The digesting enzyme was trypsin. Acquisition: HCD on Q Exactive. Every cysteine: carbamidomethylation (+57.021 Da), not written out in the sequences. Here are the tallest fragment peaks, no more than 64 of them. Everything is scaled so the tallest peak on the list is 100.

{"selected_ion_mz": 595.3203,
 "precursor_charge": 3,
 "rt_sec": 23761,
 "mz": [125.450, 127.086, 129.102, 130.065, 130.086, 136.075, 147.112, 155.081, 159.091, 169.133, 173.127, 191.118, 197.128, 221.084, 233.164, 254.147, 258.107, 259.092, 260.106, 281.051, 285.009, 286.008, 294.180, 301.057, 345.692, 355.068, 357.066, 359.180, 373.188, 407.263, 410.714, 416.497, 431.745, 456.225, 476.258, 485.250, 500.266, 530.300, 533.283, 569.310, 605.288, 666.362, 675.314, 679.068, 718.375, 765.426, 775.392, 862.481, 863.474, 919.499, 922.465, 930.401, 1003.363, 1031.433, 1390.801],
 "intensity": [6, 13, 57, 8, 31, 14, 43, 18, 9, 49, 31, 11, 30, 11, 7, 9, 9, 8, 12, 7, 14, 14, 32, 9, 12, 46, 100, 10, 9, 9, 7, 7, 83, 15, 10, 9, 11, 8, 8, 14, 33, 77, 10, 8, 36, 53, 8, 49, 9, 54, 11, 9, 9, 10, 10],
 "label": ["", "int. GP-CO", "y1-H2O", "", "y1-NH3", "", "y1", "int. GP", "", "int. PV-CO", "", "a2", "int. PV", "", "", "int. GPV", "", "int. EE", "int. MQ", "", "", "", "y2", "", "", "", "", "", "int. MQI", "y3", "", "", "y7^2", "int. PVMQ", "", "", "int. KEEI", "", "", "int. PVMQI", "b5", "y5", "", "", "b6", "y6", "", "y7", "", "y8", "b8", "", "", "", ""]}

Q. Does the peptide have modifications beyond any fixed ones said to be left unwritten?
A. No.

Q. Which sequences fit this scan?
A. FAKEEIFGPVMQIFK
Match confidence: 0.99

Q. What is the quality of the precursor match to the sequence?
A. Calculated m/z: 595.3199; error: +0.7 ppm.

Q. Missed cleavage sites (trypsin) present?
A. Cleavage did not occur after K3; the total is 1.

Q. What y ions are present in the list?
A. y1, y2, y3, y5, y6, y7 and y8.